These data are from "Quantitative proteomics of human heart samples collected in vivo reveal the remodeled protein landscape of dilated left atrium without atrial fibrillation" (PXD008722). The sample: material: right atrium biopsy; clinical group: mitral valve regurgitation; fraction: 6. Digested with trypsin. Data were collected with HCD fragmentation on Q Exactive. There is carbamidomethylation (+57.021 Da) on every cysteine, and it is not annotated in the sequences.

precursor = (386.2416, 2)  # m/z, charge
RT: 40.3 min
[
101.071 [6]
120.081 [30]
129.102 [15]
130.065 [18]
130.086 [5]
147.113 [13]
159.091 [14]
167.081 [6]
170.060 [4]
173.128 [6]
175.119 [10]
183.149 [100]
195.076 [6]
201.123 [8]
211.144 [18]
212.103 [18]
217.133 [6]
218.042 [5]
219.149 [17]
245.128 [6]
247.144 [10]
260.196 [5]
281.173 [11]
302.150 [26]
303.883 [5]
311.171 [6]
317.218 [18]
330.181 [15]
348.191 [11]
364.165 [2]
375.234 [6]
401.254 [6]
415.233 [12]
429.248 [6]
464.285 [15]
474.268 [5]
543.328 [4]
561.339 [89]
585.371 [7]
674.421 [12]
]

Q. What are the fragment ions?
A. 147.113 -> y1, 260.196 -> y2, 317.218 -> y3, 464.285 -> y4, 561.339 -> y5, 281.173 -> y5++, 674.421 -> y6, 211.144 -> b2, 129.102 -> y1-H2O, 130.086 -> y1-NH3, 183.149 -> a2, 217.133 -> int(PF-CO), 245.128 -> int(PF), 302.150 -> int(PFG), 415.233 -> int(LPFG), 120.081 -> imm F

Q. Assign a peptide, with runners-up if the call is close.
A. PLPFGLK 99%

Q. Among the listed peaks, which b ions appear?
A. b2.